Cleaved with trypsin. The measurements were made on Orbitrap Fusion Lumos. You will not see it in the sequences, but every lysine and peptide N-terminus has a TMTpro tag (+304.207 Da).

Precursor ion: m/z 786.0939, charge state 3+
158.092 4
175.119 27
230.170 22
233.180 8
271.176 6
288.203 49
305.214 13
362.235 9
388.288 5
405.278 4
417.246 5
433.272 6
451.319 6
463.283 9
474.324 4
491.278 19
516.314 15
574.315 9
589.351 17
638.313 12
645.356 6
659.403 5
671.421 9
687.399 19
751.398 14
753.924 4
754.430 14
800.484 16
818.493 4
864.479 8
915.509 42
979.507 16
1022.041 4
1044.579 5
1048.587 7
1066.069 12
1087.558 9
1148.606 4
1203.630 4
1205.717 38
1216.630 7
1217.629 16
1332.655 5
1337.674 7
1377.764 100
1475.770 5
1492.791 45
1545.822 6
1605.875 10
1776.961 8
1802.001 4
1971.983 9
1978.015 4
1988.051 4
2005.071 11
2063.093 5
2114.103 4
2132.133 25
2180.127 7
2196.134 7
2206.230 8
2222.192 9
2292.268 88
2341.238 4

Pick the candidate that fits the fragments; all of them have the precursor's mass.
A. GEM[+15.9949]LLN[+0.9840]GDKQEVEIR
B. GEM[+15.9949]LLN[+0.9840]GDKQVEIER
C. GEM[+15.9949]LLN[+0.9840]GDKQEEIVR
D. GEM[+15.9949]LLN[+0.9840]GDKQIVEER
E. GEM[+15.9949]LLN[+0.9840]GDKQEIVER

GEM[+15.9949]LLN[+0.9840]GDKQEVEIR, labeled A. Matched b and y ions per candidate: 15 for A, 13 for B, 13 for C, 12 for D and 13 for E.

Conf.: 0.99
Peak assignments:
y1	175.119
y2	288.203
y3	417.246
y4	516.314
y5	645.356
y7	1205.717
y9	1377.764
y10	1492.791
y11	1605.875
b1	362.235
b2	491.278
b3	638.313
b4	751.398
b5	864.479
b6	979.507
y1-17	158.092
y2-17	271.176
y10-17	1475.770
y13-64	1802.001
y14-17	1978.015
b3-64	574.315
b4-64	687.399
b5-64	800.484
b6-64	915.509
b8-64	1087.558
b11-64	1776.961
b13-64	2005.071
a2	463.283
intact tag	305.214